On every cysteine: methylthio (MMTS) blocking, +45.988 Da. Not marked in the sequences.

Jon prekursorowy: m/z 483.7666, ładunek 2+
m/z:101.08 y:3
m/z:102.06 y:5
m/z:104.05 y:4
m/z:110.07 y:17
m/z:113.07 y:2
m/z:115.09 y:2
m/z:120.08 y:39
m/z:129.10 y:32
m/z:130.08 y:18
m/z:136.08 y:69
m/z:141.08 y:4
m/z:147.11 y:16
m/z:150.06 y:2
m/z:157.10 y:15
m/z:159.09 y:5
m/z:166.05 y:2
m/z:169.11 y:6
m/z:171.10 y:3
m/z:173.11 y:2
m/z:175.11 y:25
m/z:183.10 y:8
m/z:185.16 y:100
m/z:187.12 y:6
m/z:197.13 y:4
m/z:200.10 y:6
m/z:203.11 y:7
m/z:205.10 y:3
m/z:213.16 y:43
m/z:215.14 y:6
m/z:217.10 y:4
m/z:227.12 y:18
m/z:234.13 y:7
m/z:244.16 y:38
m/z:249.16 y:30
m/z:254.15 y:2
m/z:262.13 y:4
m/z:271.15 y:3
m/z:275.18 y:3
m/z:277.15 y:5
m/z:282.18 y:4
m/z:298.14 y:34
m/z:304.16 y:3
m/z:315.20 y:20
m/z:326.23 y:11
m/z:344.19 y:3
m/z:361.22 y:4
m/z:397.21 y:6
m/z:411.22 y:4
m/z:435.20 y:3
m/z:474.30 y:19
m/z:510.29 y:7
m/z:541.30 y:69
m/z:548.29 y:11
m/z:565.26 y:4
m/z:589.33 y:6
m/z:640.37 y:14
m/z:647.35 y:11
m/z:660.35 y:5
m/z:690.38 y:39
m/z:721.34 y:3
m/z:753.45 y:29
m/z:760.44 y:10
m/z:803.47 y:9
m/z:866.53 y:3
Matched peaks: 361.22 (y3), 474.30 (y4), 589.33 (y5), 690.38 (y6), 803.47 (y7), 277.15 (b2), 344.19 (y3-17), 249.16 (a2), 136.08 (Imm-Y)
Possible identities:
1) YLTDLSVR 99%
Chemical formula: C43H71N11O14 | Monoisotopic mass: 965.5182 Da | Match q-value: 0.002 | Source protein: Stabilin 2 (STAB2, A0A8V0Y523) | Position in protein: 2340-2347 | Stretches of unproven order: S6-R8

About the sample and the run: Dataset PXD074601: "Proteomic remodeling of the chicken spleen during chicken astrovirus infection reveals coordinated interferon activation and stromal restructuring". The sample was obtained from Gallus gallus. Sample details: strain: specific-pathogen-free White Leghorn; material: spleen; time: 4 days post-infection. Protease for the digest: trypsin. The instrument was Q Exactive.